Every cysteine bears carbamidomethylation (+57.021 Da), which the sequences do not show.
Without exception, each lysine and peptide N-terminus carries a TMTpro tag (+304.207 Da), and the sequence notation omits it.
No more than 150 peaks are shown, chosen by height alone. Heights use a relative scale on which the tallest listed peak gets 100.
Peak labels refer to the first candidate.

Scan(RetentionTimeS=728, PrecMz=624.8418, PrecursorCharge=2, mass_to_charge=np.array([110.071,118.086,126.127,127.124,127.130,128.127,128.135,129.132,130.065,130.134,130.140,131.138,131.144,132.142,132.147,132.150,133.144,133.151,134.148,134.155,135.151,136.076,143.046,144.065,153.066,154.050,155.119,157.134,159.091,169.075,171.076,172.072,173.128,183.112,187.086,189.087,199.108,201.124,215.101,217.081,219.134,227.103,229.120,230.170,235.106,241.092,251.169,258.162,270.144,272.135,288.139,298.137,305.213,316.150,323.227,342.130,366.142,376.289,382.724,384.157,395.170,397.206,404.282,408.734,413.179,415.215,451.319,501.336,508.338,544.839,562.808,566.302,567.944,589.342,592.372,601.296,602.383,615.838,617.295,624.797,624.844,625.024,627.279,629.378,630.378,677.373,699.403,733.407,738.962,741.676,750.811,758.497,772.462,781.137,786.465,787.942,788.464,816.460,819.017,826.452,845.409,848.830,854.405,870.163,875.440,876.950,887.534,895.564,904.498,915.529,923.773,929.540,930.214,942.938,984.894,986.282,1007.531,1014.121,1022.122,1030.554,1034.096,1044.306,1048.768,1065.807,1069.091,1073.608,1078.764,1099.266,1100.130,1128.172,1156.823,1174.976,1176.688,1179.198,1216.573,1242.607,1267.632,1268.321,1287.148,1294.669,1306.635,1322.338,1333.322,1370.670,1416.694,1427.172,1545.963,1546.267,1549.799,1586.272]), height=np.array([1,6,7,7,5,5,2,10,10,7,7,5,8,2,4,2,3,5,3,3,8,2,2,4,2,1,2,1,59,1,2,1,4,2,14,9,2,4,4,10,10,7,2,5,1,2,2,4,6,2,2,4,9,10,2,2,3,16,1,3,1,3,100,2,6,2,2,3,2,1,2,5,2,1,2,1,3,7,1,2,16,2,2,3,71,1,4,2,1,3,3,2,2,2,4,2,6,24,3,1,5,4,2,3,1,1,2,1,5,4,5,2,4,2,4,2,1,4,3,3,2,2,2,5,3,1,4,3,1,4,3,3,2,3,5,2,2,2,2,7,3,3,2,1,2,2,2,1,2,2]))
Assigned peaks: 118.086 is y1+ +V, 219.134 is y2+ +T, 845.409 is y7+, 404.282 is b1+ +V, 501.336 is b2+ +P, 630.378 is b3+ +E, 816.460 is b4+ +W, 915.529 is b5+ +V, 1030.554 is b6+ +D, 201.124 is y2-H2O+, 316.150 is y3-H2O+, 415.215 is y4-H2O+, 601.296 is y5-H2O+, 376.289 is a1+, 602.383 is a3+, 788.464 is a4+, 887.534 is a5+, 615.838 is parent-H2O++, 624.844 is parent++, 189.087 is internal-DT-CO, 199.108 is internal-PE-CO, 215.101 is internal-VD, 217.081 is internal-DT, 227.103 is internal-PE, 395.170 is internal-PEW-H2O, 413.179 is internal-PEW, 627.279 is internal-PEWVD, 159.091 is Imm-W, 305.213 is cleaved tag, 126.127 is tag reporter, 127.124 is tag reporter, 127.130 is tag reporter, 128.127 is tag reporter, 128.135 is tag reporter, 129.132 is tag reporter, 130.134 is tag reporter, 130.140 is tag reporter, 131.138 is tag reporter, 131.144 is tag reporter, 132.142 is tag reporter, 132.147 is tag reporter, 132.150 is tag reporter, 133.144 is tag reporter, 133.151 is tag reporter, 134.148 is tag reporter, 134.155 is tag reporter, 135.151 is tag reporter
Best hit: VPEWVDTV
ID confidence: very strong
Chemical formula: C52[13C]7H90N10[15N]2O17
Theoretical neutral mass: 1247.6722 Da
Precursor mass error: -2.6 ppm
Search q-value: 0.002
Taxon: Homo sapiens
Observed mass: 1247.669 Da
Termini: one end was not made by the enzyme
Residues whose order the peaks leave open: none

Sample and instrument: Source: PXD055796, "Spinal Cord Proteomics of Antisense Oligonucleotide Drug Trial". Source species: Homo sapiens. Sample details: run type: fraction series; material: spinal cord tissue; extract: high-pH reversed-phase peptide fraction; fraction: 60. Proteolysis: trypsin. The peptide ions were fragmented by HCD; the mass spectrometer was Orbitrap Astral.